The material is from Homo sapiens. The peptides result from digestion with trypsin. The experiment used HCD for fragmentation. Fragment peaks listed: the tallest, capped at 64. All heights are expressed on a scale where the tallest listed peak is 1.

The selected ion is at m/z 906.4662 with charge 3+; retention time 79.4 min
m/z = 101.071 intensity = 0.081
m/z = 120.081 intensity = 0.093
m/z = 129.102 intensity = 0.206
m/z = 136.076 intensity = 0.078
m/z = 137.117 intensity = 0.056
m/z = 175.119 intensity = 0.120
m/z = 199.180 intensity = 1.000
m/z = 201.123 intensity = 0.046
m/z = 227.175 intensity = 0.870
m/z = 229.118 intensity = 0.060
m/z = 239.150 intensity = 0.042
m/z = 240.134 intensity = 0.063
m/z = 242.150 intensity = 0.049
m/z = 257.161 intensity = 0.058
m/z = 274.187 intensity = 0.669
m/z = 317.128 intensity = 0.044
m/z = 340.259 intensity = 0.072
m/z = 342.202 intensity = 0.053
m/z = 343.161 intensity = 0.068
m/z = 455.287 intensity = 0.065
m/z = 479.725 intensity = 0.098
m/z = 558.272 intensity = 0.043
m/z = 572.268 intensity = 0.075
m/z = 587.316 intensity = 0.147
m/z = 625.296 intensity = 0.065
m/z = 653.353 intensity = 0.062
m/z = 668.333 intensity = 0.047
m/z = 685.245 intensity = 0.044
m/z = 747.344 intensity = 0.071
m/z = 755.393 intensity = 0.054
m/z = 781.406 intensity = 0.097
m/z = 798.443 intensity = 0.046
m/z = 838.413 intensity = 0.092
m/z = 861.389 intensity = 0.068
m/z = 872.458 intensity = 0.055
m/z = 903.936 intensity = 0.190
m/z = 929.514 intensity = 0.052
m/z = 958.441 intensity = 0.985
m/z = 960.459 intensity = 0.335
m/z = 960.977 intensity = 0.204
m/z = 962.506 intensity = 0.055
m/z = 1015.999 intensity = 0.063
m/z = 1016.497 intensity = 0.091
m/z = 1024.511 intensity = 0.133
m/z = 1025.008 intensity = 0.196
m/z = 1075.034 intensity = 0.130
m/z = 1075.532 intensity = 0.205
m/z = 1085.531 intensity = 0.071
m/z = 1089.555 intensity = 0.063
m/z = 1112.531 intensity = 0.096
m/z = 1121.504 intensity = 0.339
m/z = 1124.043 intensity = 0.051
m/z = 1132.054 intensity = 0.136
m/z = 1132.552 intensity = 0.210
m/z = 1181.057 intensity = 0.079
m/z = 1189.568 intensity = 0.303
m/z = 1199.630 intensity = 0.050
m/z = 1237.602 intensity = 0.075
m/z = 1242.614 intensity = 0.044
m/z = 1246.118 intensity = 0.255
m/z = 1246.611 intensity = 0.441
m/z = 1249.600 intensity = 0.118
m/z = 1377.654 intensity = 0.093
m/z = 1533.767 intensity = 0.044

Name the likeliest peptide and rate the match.
LLLDNTQIMNALQKYPNC[+57.0215]PTDVR, probability 0.99

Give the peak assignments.
101.07: Imm-Q
136.08: Imm-Y
175.12: y1
199.18: a2
201.12: internal LD-CO
227.18: b2
229.12: internal LD
242.15: internal QI
257.16: y2-NH3
274.19: y2
317.13: internal MNA
340.26: b3
342.20: internal LLD
343.16: internal LDN
455.29: b4
479.73: y8 2+
587.32: y5
653.35: b6-NH3
747.34: y6
798.44: b7
838.41: y14 2+
861.39: y7
903.94: y15 2+
958.44: y8
1016.00: y17-NH3 2+
1016.50: y17-NH3 2+ iso1
1024.51: y17 2+
1025.01: y17 2+ iso1
1075.03: y18 2+
1075.53: y18 2+ iso1
1121.50: y9
1132.05: y19 2+
1132.55: y19 2+ iso1
1181.06: y20-NH3 2+
1189.57: y20 2+
1237.60: y21-NH3 2+
1246.12: y21 2+
1246.61: y21 2+ iso1
1249.60: y10
1377.65: y11